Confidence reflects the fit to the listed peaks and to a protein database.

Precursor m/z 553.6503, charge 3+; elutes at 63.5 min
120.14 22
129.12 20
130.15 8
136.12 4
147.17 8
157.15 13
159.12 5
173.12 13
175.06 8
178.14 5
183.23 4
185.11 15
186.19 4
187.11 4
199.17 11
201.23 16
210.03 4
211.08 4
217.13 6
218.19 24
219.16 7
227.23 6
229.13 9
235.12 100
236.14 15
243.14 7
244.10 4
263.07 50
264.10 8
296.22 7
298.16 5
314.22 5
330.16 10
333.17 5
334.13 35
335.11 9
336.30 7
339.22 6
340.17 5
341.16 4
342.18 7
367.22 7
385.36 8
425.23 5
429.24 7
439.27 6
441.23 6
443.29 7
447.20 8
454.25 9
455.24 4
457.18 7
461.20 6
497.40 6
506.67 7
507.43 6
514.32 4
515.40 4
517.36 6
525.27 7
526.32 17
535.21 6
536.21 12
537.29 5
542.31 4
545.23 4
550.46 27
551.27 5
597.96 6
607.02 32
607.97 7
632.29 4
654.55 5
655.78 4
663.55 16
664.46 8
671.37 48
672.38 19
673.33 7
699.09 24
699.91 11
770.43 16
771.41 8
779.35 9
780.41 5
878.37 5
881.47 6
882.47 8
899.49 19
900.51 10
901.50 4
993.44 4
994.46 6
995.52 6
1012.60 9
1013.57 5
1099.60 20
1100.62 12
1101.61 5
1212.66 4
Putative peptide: DFALLSLQ(deam)VPLKDAK (98%)
Mods: deamidation on Q8
Elemental formula: C77H127N17O23
Theoretical neutral mass: 1657.9291 Da
Precursor error: -0.0 ppm
Bond coverage: 12 of 14
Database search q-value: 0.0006
Measured neutral mass: 1657.929 Da
Order not shown by the fragments: D1-F2, P10-L11
Peak identities: 120.14: F immonium, 129.12: y1-H2O, 147.17: y1, 218.19: y2, 235.12: a2, 263.07: b2, 333.17: y3, 334.13: b3, 447.20: b4, 461.20: y4, 542.31: b5-H2O, 550.46: y10++, 607.02: y11++, 663.55: y12++, 671.37: y6, 672.38: y6 isotope, 699.09: y13++, 770.43: y7, 771.41: y7 isotope, 899.49: y8, 900.51: y8 isotope, 1012.60: y9, 1013.57: y9 isotope, 1099.60: y10, 1100.62: y10 isotope, 1212.66: y11

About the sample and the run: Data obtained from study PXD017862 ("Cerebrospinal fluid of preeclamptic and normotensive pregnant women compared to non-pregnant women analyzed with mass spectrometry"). The origin of the sample is Homo sapiens. The digesting enzyme was trypsin. Which instrument and fragmentation? Orbitrap Fusion Lumos and HCD. Low-resolution MS/MS; allow 0.5 m/z on fragment masses.